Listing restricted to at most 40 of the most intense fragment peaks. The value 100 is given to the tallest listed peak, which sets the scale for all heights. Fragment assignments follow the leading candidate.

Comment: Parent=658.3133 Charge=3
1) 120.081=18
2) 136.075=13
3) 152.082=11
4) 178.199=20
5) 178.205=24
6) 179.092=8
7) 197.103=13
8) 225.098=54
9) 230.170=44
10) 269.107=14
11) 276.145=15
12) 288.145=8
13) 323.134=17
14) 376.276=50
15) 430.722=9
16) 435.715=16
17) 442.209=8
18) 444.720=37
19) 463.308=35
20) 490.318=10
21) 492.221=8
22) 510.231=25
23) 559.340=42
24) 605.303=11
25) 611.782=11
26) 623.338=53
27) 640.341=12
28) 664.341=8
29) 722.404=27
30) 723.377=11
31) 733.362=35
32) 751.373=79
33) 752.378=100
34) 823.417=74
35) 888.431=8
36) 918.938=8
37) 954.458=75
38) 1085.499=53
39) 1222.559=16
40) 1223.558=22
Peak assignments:
197.103,a2
225.098,b2
230.170,intact tag
269.107,int(HM)
376.276,y1
435.715,b8-H2O^2+
444.720,b8^2+
463.308,y2
492.221,b5-H2O
510.231,b5
605.303,b6-H2O
611.782,y8^2+
623.338,y3
723.377,a7
733.362,b7-H2O
751.373,b7
752.378,y4
823.417,y5
888.431,b8
954.458,y6
1085.499,y7
1222.559,y8
1223.558,y8 M+1
Matches:
#1 HSVGELQHMMAEC(+57.02)SK(+229.16) (99%)
Mods: carbamidomethylation on C13 and a TMT 6/10/11-plex tag on K15
Cleavages seen: 10 of 14
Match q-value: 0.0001
Protein match: Carnitine O-palmitoyltransferase 2, mitochondrial (Cpt2, P52825)
Location: 523-537
Neutral mass: 1971.918 Da
Order taken from the database: H1-S2, V3-E5, L6-Q7

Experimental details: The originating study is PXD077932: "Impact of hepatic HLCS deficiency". Sample: Mus musculus. Sample details: run type: fraction series; material: liver; genotype: Hlcs floxed; time: 24 h fasted; tmt mix: eGFP-injected control and iCre-injected Hlcs liver knockout; fraction: 18. Proteins were subjected to digestion with trypsin. The instrument was Orbitrap Fusion Lumos, and the fragmentation method was HCD.